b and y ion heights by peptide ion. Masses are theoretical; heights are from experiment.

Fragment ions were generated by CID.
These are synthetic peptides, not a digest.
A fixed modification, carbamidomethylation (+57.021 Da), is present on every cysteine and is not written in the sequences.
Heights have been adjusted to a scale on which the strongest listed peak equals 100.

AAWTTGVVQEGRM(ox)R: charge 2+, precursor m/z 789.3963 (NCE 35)
{322.154, 13} (y2)
{329.161, 18} (b3)
{430.208, 25} (b4)
{446.227, 11} (y7(2+))
{478.255, 8} (y3)
{524.272, 8} (y9(2+))
{531.256, 15} (b5)
{535.277, 100} (y4)
{588.278, 21} (b6)
{625.320, 35} (y11(2+))
{628.823, 8} (b12(2+))
{664.320, 16} (y5)
{687.346, 64} (b7)
{702.340, 16} (b13(2+))
{718.359, 63} (y12(2+))
{753.878, 41} (y13(2+))
{792.378, 3} (y6)
{891.447, 18} (y7)
{914.473, 17} (b9)
{990.515, 10} (y8)
{1043.516, 56} (b10)
{1047.536, 12} (y9)
{1100.537, 5} (b11)
{1148.584, 2} (y10)
{1249.632, 7} (y11)
{1256.638, 51} (b12)
{1403.674, 35} (b13)
{1435.711, 1} (y12)

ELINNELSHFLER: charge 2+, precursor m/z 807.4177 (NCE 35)
{243.134, 4} (b2)
{304.162, 8} (y2)
{356.218, 2} (b3)
{417.246, 22} (y3)
{451.248, 2} (y7(2+))
{470.261, 2} (b4)
{515.769, 1} (y8(2+))
{564.314, 54} (y4)
{572.791, 10} (y9(2+))
{584.304, 5} (b5)
{599.299, 2} (b10(2+))
{629.812, 80} (y10(2+))
{655.841, 1} (b11(2+))
{686.354, 100} (y11(2+))
{701.373, 56} (y5)
{713.346, 8} (b6)
{720.362, 1} (b12(2+))
{742.896, 31} (y12(2+))
{788.405, 99} (y6)
{826.430, 2} (b7)
{901.489, 76} (y7)
{913.463, 2} (b8)
{1030.532, 38} (y8)
{1050.521, 13} (b9)
{1144.575, 37} (y9)
{1197.590, 17} (b10)
{1258.617, 46} (y10)
{1310.674, 10} (b11)
{1371.702, 8} (y11)
{1439.717, 17} (b12)
{1484.786, 1} (y12)

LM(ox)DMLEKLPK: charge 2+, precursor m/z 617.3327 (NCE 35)
{244.166, 67} (y2)
{261.127, 36} (b2)
{357.250, 29} (y3)
{376.154, 26} (b3)
{439.212, 4} (b7(2+))
{485.345, 52} (y4)
{487.273, 27} (y8(2+))
{495.754, 8} (b8(2+))
{507.194, 16} (b4)
{544.280, 21} (b9(2+))
{560.791, 52} (y9(2+))
{620.278, 2} (b5)
{727.471, 30} (y6)
{749.321, 28} (b6)
{858.512, 36} (y7)
{877.416, 24} (b7)
{973.539, 100} (y8)
{990.500, 97} (b8)
{1087.553, 15} (b9)
{1120.574, 3} (y9)

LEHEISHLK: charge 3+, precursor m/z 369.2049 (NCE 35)
{147.113, 3} (y1)
{190.600, 1} (b3(2+))
{199.132, 10} (y3(2+))
{242.648, 4} (y4(2+))
{243.134, 17} (b2)
{255.121, 2} (b4(2+))
{260.197, 6} (y2)
{299.190, 7} (y5(2+))
{311.663, 2} (b5(2+))
{380.193, 6} (b3)
{397.256, 5} (y3)
{423.709, 20} (b7(2+))
{432.240, 100} (y7(2+))
{480.251, 7} (b8(2+))
{484.288, 18} (y4)
{496.762, 58} (y8(2+))
{509.235, 8} (b4)
{597.372, 6} (y5)
{622.320, 1} (b5)
{709.352, 1} (b6)
{726.414, 5} (y6)
{846.410, 1} (b7)